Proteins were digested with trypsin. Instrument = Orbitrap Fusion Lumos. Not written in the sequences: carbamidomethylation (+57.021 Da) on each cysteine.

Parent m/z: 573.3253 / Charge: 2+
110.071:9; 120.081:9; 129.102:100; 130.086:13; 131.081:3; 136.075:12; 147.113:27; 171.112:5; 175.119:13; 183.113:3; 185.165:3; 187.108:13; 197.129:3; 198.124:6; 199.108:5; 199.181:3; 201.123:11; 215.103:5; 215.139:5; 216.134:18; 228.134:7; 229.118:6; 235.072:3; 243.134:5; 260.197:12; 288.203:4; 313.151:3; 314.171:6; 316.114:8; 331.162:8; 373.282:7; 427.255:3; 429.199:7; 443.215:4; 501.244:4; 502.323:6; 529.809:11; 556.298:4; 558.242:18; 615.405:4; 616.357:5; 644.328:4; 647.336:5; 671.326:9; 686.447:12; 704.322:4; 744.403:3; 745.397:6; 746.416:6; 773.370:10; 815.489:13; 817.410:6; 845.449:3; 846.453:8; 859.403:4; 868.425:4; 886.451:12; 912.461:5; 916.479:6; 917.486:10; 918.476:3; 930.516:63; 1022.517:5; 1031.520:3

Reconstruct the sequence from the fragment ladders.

A neutral mass of 1144.636 Da follows from the precursor at m/z 573.3253 with charge 2+.

Take water plus a proton (19.018) as the start and read the y series from the C-terminus:
y1 147.113: +128.095 = K
y2 260.197: +113.084 = L/I
y3 373.282: +113.085 = L/I
y4 502.323: +129.041 = E
y5 615.405: +113.082 = L/I
y6 686.447: +71.042 = A
y7 815.489: +129.042 = E
y8 930.516: +115.027 = D
Delta (MH+ - last y): 215.13 = a gap, perhaps K + S

Take a proton (1.007) as the start and read the b series from the N-terminus:
b2 216.134: +215.127 = a gap, perhaps K + S
b3 331.162: +115.028 = D
b ion 644.328: +313.166 = unidentified residues
b ion 773.370: +129.042 = E
b ion 886.451: +113.081 = L/I
Last b ion to whole peptide (MH+, less water): 241.18 = a gap, perhaps K + L/I

These singly charged ions give only part of the sequence: [gap 215.127]DEALELLK. Leu and Ile weigh the same, so both are written L.

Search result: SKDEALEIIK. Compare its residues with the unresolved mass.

SK weighs 215.127, for the gap of 215.127.
Calculated mass 1144.634 Da; observed 1144.636 Da.

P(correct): 0.99
Ion assignments: y1 = 147.113; y2 = 260.197; y3 = 373.282; y4 = 502.323; y5 = 615.405; y6 = 686.447; y7 = 815.489; y8 = 930.516; y9++ = 529.809; b2 = 216.134; b3 = 331.162; b6 = 644.328; b7 = 773.370; b8 = 886.451; y1-H2O = 129.102; y1-NH3 = 130.086; b2-H2O = 198.124; b2-NH3 = 199.108; b3-H2O = 313.151; int. EAL = 314.171; int. DEA = 316.114; int. ALEI = 427.255; int. DEAL = 429.199; int. EALE = 443.215